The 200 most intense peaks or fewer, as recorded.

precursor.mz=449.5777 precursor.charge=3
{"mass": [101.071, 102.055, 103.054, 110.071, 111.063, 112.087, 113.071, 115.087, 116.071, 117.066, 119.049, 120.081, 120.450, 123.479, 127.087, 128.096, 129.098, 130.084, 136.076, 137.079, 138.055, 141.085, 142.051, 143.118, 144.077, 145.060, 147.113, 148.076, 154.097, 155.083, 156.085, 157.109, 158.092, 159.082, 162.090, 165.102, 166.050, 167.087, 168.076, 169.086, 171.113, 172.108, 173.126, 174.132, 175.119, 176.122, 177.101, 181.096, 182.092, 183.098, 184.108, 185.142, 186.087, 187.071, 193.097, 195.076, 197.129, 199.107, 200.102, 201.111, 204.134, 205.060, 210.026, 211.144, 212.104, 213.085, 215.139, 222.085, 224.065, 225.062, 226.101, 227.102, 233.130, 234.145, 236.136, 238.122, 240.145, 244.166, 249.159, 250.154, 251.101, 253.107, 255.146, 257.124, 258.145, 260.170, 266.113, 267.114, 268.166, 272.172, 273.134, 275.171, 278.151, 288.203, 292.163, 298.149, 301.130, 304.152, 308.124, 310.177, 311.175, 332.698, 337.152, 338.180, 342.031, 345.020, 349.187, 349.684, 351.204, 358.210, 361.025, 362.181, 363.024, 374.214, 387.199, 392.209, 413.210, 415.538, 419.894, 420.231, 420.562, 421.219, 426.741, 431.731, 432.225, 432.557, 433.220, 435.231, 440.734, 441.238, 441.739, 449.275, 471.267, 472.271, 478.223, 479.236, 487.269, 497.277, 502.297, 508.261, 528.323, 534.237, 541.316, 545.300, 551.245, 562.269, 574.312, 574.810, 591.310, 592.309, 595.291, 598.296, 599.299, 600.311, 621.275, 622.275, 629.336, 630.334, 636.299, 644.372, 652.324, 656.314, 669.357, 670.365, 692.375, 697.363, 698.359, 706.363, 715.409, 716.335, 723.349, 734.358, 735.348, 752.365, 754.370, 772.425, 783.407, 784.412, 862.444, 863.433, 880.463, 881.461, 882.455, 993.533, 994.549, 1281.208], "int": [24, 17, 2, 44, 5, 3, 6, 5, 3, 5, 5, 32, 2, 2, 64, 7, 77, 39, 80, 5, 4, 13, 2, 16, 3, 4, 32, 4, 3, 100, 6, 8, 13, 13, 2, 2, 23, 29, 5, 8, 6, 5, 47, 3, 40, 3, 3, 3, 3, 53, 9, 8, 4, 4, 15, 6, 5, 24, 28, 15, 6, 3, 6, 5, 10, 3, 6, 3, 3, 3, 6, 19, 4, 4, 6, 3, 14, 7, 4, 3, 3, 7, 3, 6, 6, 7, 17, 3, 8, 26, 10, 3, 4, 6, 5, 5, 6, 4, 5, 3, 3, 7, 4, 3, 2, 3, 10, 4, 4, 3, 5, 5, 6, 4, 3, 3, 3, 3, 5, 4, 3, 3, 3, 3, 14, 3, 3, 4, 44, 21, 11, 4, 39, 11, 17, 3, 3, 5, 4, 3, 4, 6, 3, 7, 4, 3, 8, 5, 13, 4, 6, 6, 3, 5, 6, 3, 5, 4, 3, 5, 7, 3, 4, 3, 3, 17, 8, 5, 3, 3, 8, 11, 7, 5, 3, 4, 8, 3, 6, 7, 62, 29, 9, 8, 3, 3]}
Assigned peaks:
101.071: imm. Q
110.071: imm. H
130.084: y1-17
147.113: y1
172.108: a2
182.092: b2-18
200.102: b2
257.124: b3
268.166: int GPL
337.152: b4-17
392.209: y6^2+
431.731: y7-18^2+
432.225: y7-17^2+
440.734: y7^2+
441.238: y7^2+ iso1
441.739: y7^2+ iso2
497.277: y8^2+
534.237: int PNQH(cam)
541.316: y4
574.312: y10^2+
574.810: y10^2+ iso1
621.275: int PNQH(cam)S
622.275: int PNQH(cam)S iso1
629.336: y11-18^2+
669.357: y5
670.365: y5 iso1
734.358: int PNQH(cam)SL
783.407: y6
784.412: y6 iso1
862.444: y7-18
863.433: y7-17
880.463: y7
881.461: y7 iso1
993.533: y8
Possible peptides:
1. AQGPLPNQH(cam)SLK 70%
2. other 30%
Observed mass: 1345.711 Da

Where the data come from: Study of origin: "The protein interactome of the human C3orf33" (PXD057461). The specimen is from Homo sapiens. Experimental condition: strain: U2OS; material: cells; genotype: stable expression of 3xFlag-tagged C3orf33; treatment: anti-Flag affinity purification; medium: DMEM high glucose with 10% FBS; extract: anti-Flag bead eluate (3xFlag peptide competition). The protease here was trypsin. Analysis was carried out on Q Exactive.